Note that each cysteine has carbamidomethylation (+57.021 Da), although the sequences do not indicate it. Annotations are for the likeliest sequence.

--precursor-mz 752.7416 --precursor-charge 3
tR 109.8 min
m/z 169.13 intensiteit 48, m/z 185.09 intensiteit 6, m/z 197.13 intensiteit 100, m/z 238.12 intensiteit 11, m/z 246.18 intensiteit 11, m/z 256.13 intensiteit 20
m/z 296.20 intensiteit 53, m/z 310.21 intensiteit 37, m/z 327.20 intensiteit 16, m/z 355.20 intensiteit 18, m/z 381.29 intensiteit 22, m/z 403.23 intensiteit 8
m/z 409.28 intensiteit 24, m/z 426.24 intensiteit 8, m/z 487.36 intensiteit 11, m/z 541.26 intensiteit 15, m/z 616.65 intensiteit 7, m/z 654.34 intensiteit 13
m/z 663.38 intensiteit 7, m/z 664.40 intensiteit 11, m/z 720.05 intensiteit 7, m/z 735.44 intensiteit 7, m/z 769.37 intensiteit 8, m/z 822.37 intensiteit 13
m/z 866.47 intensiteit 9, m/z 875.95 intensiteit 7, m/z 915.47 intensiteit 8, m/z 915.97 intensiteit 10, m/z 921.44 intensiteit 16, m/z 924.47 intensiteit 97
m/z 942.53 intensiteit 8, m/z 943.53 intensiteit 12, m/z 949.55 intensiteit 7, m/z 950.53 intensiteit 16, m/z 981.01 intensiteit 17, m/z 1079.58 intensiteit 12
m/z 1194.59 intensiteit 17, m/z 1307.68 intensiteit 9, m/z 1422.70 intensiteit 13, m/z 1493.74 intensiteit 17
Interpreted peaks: 197.13 [b2], 924.47 [y17++], 296.20 [b3], 169.13 [a2], 310.21 [PVI internal], 409.28 [b4], 381.29 [a4], 256.13 [PSA internal], 355.20 [PSAV internal], 1493.74 [y13], 981.01 [y18++], 1194.59 [y10], 950.53 [y8], 541.26 [PSAVAD internal], 654.34 [y11++], 1422.70 [y12], 1079.58 [y9], 238.12 [PSA-H2O internal], 664.40 [b7], 487.36 [y4], 246.18 [y2], 915.97 [y17-NH3++], 1307.68 [y11], 426.24 [PSAVA internal], 915.47 [y17-H2O++], 875.95 [y16++], 185.09 [PS internal]
First choice: VPVIPSAVADLDESNFDKIVK [0.99]
Modified residues: none
Error: -0.9 ppm
Bond coverage: 13 of 20
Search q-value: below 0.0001
Neutral mass: 2255.203 Da
Order taken from the database: V1-P2, S6-A7, S14-D17, K18-I19, V20-K21

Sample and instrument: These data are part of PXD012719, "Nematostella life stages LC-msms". The sample was prepared from Nematostella vectensis. The enzyme used for digestion was trypsin. The instrument in this experiment was Q Exactive; ions were fragmented by HCD.